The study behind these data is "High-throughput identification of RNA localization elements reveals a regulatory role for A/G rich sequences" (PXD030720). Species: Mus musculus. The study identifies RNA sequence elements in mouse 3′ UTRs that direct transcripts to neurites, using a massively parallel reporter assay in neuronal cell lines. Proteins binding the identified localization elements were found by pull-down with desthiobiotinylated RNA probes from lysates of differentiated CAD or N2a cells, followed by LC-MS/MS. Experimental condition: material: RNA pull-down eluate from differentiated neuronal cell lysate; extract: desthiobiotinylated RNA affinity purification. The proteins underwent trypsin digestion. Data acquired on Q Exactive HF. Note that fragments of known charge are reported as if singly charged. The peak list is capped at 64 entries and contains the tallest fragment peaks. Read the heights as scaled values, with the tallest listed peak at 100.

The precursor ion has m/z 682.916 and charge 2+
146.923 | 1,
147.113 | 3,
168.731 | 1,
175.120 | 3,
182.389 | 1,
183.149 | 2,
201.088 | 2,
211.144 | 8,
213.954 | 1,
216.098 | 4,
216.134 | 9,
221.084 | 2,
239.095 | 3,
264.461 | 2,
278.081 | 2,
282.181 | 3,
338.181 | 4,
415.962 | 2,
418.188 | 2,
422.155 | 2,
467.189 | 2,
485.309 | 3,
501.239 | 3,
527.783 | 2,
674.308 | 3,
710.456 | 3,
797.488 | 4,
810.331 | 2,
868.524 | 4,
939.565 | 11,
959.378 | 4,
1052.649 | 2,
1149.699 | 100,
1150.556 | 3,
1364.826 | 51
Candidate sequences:
#1 SKPLAASPKPGALK (confidence 0.99)
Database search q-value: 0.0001
Interpreted peaks:
147.11	y1
183.15	int. PL-CO
211.14	int. PL
216.13	b2
282.18	int. PLA
485.31	y5
710.46	y7
797.49	y8
868.52	y9
939.57	y10
1052.65	y11
1149.70	y12
1364.83	precursor